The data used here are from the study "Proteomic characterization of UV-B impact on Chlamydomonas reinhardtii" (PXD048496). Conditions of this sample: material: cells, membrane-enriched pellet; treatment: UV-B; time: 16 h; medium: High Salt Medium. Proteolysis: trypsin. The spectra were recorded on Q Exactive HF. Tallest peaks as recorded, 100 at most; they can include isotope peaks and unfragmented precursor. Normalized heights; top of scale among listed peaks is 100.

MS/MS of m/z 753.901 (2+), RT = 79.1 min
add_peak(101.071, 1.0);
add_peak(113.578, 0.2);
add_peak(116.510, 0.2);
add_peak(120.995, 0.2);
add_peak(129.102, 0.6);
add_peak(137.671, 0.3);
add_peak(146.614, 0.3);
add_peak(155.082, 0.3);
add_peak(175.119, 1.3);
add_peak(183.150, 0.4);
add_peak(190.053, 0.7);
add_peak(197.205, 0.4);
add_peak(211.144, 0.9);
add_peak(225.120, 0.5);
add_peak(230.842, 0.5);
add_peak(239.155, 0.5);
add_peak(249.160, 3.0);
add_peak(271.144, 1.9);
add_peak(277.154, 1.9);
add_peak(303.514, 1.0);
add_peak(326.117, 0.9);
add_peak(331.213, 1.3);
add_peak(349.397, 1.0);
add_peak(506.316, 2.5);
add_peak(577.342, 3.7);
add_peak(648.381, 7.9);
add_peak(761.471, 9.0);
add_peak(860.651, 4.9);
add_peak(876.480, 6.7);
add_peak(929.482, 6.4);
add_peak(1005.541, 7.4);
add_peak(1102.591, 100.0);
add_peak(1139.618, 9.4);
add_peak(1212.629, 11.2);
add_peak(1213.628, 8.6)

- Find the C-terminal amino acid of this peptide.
  R = arginine.

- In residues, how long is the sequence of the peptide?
  Residue count: 13.

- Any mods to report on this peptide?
  None to report.

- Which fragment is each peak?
  175.119 y1 +R, 506.316 y4 +FAI, 577.342 y5 +A, 648.381 y6 +A, 761.471 y7 +L, 876.480 y8 +D, 1005.541 y9 +E, 1102.591 y10 +P, 277.154 b2 +YL, 1212.629 y11-18, 249.160 a2, 101.071 imm. Q, 1213.628 y11-18 iso1

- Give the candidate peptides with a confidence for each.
  1) YLQPEDLAAFAIR | 0.99